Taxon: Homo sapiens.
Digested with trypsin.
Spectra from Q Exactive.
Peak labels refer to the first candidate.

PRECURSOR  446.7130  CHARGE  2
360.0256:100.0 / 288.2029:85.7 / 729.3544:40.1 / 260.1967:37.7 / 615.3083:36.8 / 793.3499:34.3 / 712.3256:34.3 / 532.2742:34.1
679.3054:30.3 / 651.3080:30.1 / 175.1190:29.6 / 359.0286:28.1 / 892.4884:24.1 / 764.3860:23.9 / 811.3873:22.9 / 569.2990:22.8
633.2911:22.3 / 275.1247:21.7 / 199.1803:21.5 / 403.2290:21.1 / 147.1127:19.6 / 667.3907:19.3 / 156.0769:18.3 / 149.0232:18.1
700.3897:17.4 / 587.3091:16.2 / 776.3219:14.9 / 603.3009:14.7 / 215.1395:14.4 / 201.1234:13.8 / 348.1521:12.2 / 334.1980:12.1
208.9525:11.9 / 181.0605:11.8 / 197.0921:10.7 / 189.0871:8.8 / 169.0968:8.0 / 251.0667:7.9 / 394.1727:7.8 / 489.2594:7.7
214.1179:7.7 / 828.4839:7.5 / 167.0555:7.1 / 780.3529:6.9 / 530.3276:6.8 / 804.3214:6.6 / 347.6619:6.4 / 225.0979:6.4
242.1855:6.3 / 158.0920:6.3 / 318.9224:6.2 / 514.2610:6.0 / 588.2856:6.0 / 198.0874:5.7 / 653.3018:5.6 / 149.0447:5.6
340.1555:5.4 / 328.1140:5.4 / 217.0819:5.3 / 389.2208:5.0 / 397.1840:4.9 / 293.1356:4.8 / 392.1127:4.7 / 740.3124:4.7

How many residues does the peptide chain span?
Peptide length = 7 residues.

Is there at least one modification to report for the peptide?
Yes, list oxidation on M3.

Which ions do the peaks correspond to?
y1 at 175.12, y2 at 288.20, y3 at 403.23, y4 at 532.27, y5 at 679.31, y5++ at 340.16, y6 at 793.35, y6++ at 397.18, b2 at 214.12, y1-NH3 at 158.09, y4-H2O at 514.26, y5-CH4SO at 615.31, y6-CH4SO at 729.35, y6-NH3 at 776.32, b2-NH3 at 197.09, internal M[+15.9949]ED at 392.11

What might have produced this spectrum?
VNM[+15.9949]EDLR [99%]

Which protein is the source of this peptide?
Septin-6 (SEPTIN6, Q14141), residues 281 to 287 (shared; other genes: 2).